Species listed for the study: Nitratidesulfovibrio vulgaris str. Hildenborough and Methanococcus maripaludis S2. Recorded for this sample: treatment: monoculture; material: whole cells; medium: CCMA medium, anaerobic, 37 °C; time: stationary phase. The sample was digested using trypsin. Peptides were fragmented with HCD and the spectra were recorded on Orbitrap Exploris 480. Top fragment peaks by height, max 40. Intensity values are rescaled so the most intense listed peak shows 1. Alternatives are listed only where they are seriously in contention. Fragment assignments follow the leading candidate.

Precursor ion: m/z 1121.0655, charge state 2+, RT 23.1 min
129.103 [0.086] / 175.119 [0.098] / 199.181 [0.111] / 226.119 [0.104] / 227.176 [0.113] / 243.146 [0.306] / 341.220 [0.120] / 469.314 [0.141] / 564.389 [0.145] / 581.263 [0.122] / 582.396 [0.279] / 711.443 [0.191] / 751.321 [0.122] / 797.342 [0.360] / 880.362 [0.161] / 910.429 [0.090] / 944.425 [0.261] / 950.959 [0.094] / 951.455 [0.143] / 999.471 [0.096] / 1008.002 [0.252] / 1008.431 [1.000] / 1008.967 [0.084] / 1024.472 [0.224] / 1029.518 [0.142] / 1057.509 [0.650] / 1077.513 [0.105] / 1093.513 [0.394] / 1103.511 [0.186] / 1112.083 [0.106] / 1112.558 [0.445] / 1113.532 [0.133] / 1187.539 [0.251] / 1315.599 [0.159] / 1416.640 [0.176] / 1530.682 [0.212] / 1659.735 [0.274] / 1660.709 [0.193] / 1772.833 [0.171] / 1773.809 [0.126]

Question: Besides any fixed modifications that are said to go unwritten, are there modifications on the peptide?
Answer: No reportable modification.

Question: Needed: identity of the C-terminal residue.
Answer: Arginine, written R.

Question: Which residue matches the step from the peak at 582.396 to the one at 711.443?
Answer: The peaks are 129.047 apart, matching glutamate (E) with residue mass 129.043.

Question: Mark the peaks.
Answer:
mz,ion
175.119,y1
199.181,a2
227.176,b2
243.146,int(NK)
341.220,b3
469.314,b4
564.389,b5-H2O
581.263,y4
582.396,b5
711.443,b6
797.342,y6
910.429,y7
950.959,y15++
951.455,y15++ 13C
999.471,y16-NH3++
1024.472,y8
1112.558,precursor-NH3++
1187.539,y9
1315.599,y10
1416.640,y11
1530.682,y12
1659.735,y13
1772.833,y14

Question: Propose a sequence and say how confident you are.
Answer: IINKLENTQYNISENYER (confidence 99%)

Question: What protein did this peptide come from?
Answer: Ferrous iron transport protein B (feoB, Q6LZJ7, Methanococcus maripaludis), residues 184 to 201.

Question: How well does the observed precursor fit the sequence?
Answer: Theoretical m/z 1121.0609; mass error +4.1 ppm.

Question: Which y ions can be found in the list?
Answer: y1, y4, y6, y7, y8, y9, y10, y11, y12, y13, y14 and y15.